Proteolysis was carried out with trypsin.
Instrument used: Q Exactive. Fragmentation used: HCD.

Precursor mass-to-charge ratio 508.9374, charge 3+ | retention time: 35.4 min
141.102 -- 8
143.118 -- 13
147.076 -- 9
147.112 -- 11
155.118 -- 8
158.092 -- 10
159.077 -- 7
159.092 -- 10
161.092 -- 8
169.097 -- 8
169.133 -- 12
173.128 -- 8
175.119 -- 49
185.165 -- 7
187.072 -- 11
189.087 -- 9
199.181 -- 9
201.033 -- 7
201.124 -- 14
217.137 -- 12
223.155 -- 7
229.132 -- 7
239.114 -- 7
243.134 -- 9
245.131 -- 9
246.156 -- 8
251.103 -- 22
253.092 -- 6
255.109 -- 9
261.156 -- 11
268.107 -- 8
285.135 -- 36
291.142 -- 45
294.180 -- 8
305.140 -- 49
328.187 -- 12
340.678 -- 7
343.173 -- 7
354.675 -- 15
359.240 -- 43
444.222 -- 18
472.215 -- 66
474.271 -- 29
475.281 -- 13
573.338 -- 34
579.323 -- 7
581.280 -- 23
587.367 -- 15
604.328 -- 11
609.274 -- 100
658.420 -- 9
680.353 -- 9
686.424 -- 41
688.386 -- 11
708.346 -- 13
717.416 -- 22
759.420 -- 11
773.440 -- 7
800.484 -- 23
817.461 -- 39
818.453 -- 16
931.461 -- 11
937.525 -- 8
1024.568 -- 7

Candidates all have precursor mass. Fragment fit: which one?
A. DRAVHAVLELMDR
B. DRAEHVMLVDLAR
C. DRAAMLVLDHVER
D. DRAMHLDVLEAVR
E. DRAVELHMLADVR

Candidate B. Matched b and y fragment ions: 2 for A, 13 for B, 2 for C, 5 for D and 3 for E.

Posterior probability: 99%
Annotation: y1 at 175.12, y2 at 246.16, y3 at 359.24, y4 at 474.27, y5 at 573.34, y6 at 686.42, y7 at 817.46, b3 at 343.17, b4 at 472.22, b5 at 609.27, b5(2+) at 305.14, b6 at 708.35, b6(2+) at 354.68, y1-17 at 158.09, y2-17 at 229.13, b2-17 at 255.11, a4 at 444.22, a5 at 581.28, a6 at 680.35, int(ML-28) at 217.14, int(ML) at 245.13, int(LVD) at 328.19